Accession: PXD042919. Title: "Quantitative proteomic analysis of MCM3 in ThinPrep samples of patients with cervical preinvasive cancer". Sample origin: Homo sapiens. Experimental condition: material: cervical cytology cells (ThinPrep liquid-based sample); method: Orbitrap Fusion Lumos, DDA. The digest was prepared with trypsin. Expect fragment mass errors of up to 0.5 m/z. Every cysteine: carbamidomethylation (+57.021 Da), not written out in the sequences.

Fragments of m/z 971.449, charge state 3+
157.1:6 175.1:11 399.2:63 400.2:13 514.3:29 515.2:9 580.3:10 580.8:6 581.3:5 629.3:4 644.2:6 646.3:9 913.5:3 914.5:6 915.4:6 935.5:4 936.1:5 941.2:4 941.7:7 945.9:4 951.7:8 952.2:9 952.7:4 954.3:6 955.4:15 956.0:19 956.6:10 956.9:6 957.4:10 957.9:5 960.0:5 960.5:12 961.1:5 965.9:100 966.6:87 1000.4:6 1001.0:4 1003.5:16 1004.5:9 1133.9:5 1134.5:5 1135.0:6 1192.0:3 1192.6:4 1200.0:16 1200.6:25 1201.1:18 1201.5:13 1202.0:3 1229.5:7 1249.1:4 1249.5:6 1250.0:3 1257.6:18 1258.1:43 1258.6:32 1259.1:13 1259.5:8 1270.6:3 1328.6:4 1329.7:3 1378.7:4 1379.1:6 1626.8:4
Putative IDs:
1. RCVTEGQGDRQPTVVGEEWVDDHSR, 0.99
Mods: only the fixed ones
Elemental formula: C119H186N40O44S
Matched intensity: 48%
Backbone bonds with an ion: 12 of 24
Source protein: Cornulin (CRNN, Q9UBG3)
Taxon: Homo sapiens
Measured neutral mass: 2911.325 Da
Order taken from the database: C2-E5, G6-D9, P12-V14, G16-E17, W19-D21, H23-S24
Fragment ions: 175.1 y1+; 399.2 y3+; 514.3 y4+; 914.5 y7+; 1229.5 y10+; 1328.6 y11+; 955.4 y16++; 1379.1 y24++; 646.3 b5+; 1003.5 b9+; 580.3 b10++; 644.2 b11++; 935.5 b17++; 1200.0 b21++; 1258.1 b22++; 157.1 y1-H2O+; 1270.6 b11-NH3+; 965.9 p-H2O+++; 400.2 y3+ M+1; 515.2 y4+ M+1; 1004.5 b9+ M+1; 1329.7 y11+ M+1